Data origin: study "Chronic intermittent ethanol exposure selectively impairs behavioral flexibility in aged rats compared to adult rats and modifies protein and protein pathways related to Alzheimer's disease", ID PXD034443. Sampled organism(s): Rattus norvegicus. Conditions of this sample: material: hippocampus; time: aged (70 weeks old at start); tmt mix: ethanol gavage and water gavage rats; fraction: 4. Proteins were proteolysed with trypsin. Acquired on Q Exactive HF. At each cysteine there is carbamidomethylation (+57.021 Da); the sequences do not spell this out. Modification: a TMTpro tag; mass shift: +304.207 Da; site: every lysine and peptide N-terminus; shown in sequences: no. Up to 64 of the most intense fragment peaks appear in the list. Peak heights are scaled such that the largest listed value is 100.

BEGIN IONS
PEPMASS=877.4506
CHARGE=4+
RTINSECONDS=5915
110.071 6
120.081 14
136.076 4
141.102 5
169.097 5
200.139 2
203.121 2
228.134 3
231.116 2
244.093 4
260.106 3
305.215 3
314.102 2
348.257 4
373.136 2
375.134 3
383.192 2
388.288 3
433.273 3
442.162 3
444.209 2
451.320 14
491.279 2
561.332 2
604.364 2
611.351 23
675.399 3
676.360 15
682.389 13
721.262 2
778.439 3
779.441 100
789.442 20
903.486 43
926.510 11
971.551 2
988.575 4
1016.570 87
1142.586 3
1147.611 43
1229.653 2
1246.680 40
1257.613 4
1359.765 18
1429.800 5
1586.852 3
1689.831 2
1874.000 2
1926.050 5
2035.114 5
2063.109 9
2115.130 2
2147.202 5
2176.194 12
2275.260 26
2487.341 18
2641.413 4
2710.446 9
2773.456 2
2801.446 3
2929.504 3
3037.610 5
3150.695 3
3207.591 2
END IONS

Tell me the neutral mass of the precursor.
Neutral mass: 3505.773 Da; formula: (m/z − 1.00728) × 4.

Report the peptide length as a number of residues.
Number of residues: 26.

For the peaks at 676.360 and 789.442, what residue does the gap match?
The gap is 113.082, which matches leucine or isoleucine (L/I), residue mass 113.084.

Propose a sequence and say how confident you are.
1. QQDLNIMVLASSSTVVMQDESFPACK (prob. 99%)

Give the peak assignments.
120.081 is immonium F, 141.102 is internal-PA-CO, 169.097 is internal-PA, 200.139 is internal-LN-CO, 203.121 is internal-MV-CO, 228.134 is internal-LN, 231.116 is internal-MV, 244.093 is internal-QD, 260.106 is internal-MQ, 305.215 is whole tag, 373.136 is internal-QDE, 375.134 is internal-MQD, 433.273 is b1, 451.320 is y1, 561.332 is b2, 611.351 is y2, 676.360 is b3, 682.389 is y3, 779.441 is y4, 789.442 is b4, 903.486 is b5, 926.510 is y5, 988.575 is a6, 1016.570 is b6, 1142.586 is y7, 1147.611 is b7, 1229.653 is b8-NH3, 1246.680 is b8, 1257.613 is y8, 1359.765 is b9, 1586.852 is b12-H2O, 1874.000 is b15-H2O

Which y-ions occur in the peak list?
y1, y2, y3, y4, y5, y7 and y8.